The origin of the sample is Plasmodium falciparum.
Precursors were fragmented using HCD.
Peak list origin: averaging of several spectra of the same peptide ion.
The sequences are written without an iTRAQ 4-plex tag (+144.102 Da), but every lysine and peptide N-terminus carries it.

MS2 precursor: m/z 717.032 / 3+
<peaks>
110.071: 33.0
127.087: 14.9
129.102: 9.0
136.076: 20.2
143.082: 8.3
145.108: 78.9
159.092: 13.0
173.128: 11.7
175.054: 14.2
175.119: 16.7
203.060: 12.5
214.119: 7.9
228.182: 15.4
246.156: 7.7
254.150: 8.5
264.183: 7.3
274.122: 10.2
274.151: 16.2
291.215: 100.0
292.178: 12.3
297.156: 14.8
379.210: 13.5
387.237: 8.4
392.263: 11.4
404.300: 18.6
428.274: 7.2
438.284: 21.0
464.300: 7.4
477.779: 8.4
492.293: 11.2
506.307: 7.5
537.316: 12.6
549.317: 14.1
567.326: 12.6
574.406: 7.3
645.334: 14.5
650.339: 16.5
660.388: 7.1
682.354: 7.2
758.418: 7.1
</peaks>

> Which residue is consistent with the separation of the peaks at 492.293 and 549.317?
The spacing comes out at 57.024. That corresponds to glycine (G), residue mass 57.021.

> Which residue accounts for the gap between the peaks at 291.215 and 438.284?
A gap of 147.069 fits phenylalanine (F), residue mass 147.068.

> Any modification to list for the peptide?
Modifications to report: none.

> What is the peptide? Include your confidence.
FSIGWDSEEKDEFK
Estimated probability: 99%

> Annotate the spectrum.
whole tag = 145.108; W immonium = 159.092; a1 = 264.183; y1 = 291.215; b1 = 292.178; b2 = 379.210; y2 = 438.284; a3 = 464.300; y5^2+ = 477.779; b3 = 492.293; b4 = 549.317; y3 = 567.326; y8^2+ = 650.339; y4 = 682.354